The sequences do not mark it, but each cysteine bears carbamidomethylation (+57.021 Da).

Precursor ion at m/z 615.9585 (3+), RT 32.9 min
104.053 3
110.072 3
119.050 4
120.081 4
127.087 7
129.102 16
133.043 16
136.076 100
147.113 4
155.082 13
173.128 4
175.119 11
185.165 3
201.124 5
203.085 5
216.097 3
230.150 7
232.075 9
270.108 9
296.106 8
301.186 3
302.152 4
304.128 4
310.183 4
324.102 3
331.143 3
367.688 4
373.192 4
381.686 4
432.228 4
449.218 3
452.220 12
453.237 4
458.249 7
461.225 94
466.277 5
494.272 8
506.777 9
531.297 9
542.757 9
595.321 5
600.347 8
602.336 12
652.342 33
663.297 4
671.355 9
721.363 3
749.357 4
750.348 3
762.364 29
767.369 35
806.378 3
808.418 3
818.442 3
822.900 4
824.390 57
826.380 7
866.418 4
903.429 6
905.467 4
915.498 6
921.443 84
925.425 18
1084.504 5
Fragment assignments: 175.119 = y1 | 494.272 = y4 | 595.321 = y5 | 652.342 = y6 | 767.369 = y7 | 824.390 = y8 | 921.443 = y9 | 461.225 = y9²⁺ | 1084.504 = y10 | 542.757 = y10²⁺ | 230.150 = b2 | 301.186 = b3 | 432.228 = b4 | 531.297 = b5 | 602.336 = b6 | 762.364 = b7 | 381.686 = b7²⁺ | 925.425 = b8 | 749.357 = y7-H2O | 750.348 = y7-NH3 | 806.378 = y8-H2O | 903.429 = y9-H2O | 452.220 = y9-H2O²⁺ | 127.087 = internal PG-CO | 155.082 = internal PG | 203.085 = internal AM | 216.097 = internal GTG | 232.075 = internal AC | 270.108 = internal PGN[Deamidated] | 296.106 = internal CY-CO | 302.152 = internal AMV | 324.102 = internal CY | 331.143 = internal VAC | 373.192 = internal AMVA | 104.053 = imm M | 133.043 = imm C(cam) | 136.076 = imm Y
Hits:
#1 TKAMVACYPGN[Deamidated]GTGYVR, confident
Calculated monoisotopic mass: 1844.8549 Da | Explained intensity: 82% | Protein match: Egl nine homolog 1 (EGLN1, Q9GZT9) | Protein positions: 296-312 | Organism: Homo sapiens | Precursor neutral mass: 1844.854 Da

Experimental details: Taxonomy: Homo sapiens. Recorded for this sample: strain: HEK293T; medium: DMEM with 10% fetal calf serum and 2 mM glutamine; method: Q Exactive, HCD, label-free. Peptides were produced with trypsin as the protease. Tandem mass spectra were obtained by HCD.